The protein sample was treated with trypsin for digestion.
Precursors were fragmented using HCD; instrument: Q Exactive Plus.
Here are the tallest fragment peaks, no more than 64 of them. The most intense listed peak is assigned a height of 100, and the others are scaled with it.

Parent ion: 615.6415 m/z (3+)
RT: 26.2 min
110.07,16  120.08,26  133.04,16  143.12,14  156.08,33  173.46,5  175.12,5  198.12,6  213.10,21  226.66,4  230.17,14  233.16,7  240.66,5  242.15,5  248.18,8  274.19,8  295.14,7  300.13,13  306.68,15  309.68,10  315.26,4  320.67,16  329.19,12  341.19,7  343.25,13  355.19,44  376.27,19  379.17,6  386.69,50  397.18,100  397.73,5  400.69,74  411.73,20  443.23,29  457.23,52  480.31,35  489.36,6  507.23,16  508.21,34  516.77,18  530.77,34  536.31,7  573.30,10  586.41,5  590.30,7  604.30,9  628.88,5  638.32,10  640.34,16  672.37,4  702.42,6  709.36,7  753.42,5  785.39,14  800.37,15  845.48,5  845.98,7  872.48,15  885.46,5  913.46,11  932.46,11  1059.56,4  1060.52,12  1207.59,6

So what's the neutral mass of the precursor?
Subtract 1.00728 from the m/z and multiply the result by 3: 1843.903 Da.

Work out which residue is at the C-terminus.
H, that is, histidine.

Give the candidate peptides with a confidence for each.
[+229.1629]-IHC[+57.0215]C[+57.0215]LFFIQPSGH
Conf.: confident, 99%

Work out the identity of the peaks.
y4 (397.18), b4²⁺ (400.69), b5²⁺ (457.23), b2 (480.31), y5-NH3 (508.21), b6²⁺ (530.77), y1 (156.08), imm F (120.08), y2 (213.10), b3²⁺ (320.67), imm H (110.07), y5-H2O (507.23), b3 (640.34), imm C(cam) (133.04), b4 (800.37), whole tag (230.17), y7 (785.39), b1 (343.25), y3 (300.13), b6 (1060.52), b5 (913.46), y8 (932.46), y6 (638.32), b7²⁺ (604.30), FF internal (295.14), b7 (1207.59), y4-H2O (379.17), a5 (885.46), b2²⁺ (240.66), IQ internal (242.15), a1 (315.26)

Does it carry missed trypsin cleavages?
There are none.